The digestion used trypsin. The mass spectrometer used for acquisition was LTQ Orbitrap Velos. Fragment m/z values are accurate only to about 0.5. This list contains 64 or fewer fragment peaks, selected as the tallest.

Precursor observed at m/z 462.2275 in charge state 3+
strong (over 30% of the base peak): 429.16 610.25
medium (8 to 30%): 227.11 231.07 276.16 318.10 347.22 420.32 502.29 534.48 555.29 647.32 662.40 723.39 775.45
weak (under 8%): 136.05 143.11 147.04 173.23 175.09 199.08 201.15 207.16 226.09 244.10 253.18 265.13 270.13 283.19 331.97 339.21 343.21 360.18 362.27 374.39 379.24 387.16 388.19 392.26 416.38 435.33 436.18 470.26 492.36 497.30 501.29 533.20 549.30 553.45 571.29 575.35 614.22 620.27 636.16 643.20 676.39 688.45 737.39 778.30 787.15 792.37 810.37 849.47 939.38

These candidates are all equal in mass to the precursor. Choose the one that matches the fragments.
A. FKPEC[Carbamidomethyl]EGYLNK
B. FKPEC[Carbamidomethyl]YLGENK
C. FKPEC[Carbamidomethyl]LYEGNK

C, peptide FKPEC[Carbamidomethyl]LYEGNK. Matched b and y ion counts: 10 for A, 9 for B and 14 for C.

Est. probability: 99%
Annotated peaks: y1 at 147.04, y3 at 318.10, y5 at 610.25, y6 at 723.39, y6^2 at 362.27, y9^2 at 555.29, b2 at 276.16, b4 at 502.29, b5 at 662.40, b6 at 775.45, b8^2 at 534.48, y2-NH3 at 244.10, y4-H2O at 429.16, immonium Y at 136.05